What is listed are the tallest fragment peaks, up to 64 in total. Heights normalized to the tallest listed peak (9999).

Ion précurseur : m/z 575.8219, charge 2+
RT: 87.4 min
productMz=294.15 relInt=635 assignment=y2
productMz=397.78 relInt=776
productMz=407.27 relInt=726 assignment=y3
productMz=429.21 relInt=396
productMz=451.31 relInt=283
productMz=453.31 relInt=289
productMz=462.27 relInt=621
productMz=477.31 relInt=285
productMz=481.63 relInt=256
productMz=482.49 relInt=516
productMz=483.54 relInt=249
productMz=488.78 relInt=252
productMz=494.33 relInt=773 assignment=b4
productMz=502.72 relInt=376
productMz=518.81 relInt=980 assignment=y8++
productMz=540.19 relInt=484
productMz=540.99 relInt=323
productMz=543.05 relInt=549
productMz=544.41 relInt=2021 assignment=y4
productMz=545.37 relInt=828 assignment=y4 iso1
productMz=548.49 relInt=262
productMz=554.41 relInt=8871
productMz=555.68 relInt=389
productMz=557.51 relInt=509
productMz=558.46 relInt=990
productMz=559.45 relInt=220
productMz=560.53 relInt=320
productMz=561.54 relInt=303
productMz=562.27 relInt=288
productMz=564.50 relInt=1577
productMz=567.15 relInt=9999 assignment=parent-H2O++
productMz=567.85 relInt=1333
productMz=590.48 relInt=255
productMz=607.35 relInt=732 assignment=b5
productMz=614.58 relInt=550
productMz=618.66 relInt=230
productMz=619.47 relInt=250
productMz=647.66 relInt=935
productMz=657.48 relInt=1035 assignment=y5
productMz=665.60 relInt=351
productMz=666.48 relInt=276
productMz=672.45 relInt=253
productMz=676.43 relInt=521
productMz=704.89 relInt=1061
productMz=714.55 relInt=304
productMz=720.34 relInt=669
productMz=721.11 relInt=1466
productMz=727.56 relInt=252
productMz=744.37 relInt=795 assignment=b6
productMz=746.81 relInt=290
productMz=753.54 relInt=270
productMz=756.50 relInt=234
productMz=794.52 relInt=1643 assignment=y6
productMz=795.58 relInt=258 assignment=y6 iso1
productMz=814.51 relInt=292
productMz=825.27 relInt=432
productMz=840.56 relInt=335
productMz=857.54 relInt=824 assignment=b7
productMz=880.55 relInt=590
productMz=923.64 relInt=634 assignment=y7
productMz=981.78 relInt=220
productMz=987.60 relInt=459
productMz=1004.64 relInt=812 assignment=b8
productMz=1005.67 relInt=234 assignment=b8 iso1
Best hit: (+43.01)-ALEHIHLFK - fair, 80%

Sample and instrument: The material is from Bacillus subtilis subsp. subtilis str. 168. Recorded for this sample: strain: 168 trp+; material: cells; extract: Lys-C digest; method: LTQ Orbitrap Elite, CID. Peptide fragmentation: CID. MS2 resolution: low (0.5 m/z tolerance).